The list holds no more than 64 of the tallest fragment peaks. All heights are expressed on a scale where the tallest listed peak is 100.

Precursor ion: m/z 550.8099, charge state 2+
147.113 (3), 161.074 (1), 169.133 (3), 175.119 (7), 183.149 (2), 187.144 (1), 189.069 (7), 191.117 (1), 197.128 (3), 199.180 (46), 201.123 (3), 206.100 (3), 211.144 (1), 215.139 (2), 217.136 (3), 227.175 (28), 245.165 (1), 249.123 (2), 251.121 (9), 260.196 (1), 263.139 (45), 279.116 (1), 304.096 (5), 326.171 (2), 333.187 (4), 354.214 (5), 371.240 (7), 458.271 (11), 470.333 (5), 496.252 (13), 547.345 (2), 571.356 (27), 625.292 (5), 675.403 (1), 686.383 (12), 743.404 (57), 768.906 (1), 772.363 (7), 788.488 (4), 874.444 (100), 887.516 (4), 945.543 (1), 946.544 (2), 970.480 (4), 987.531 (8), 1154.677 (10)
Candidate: LLMGDLSPVR
Match probability: 99%
Other possibilities: none in contention
Chemical formula: C48H85N13O14S
Monoisotopic mass: 1099.6060 Da
Matched intensity: 70%
Backbone bonds with an ion: 8 of 9
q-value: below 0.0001
Source protein: ATP-binding cassette sub-family F member 3 (Abcf3, Q8K268)
Location: 537-546
Taxon: Mus musculus
Observed mass: 1099.605 Da
Residues whose order the peaks leave open: P8-V9
Explained peaks:
- 161.07: internal MG-CO
- 169.13: internal PV-CO
- 175.12: y1
- 189.07: internal MG
- 197.13: internal PV
- 199.18: a2
- 201.12: internal LS
- 227.18: b2
- 304.10: internal MGD
- 354.21: y3-NH3
- 371.24: y3
- 458.27: y4
- 571.36: y5
- 686.38: y6
- 743.40: y7
- 874.44: y8
- 987.53: y9

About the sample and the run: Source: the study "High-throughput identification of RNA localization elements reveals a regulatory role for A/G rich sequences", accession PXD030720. The origin of the sample is Mus musculus. Sample details: material: RNA pull-down eluate from differentiated neuronal cell lysate; extract: desthiobiotinylated RNA affinity purification. Enzyme: trypsin. Measured on Q Exactive HF. Processing: isotope clusters collapsed and converted to charge 1; other peaks left as measured.